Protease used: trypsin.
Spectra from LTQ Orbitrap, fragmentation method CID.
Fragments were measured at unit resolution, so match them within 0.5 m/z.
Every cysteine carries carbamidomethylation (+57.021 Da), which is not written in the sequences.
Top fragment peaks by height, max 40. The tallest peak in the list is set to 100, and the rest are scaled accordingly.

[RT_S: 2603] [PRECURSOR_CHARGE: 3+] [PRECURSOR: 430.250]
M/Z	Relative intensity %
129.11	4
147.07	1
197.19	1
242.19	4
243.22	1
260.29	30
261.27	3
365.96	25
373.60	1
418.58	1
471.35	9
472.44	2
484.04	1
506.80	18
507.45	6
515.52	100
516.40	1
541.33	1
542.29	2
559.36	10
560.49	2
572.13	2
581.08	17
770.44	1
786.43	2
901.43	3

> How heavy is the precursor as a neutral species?
1287.728 Da, from (m/z − 1.00728) × 3.

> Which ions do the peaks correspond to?
260.29 = y2 +LK; 365.96 = y7^2; 581.08 = y11^2; 559.36 = b5; 786.43 = b8 +AGV; 129.11 = y1-H2O; 542.29 = b5-NH3; 515.52 = y10^2 or b10^2; 560.49 = b5+i

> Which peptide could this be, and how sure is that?
KMLADAGVKDLK (0.99)

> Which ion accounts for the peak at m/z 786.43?
The m/z 786.43 peak is b8, meaning the first 8 residues (KMLADAGV), charge 1+.

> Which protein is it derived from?
DppA protein (dppA, Q9AE45, Rhizobium leguminosarum), residues 357 to 368 (shared; other genes: 2).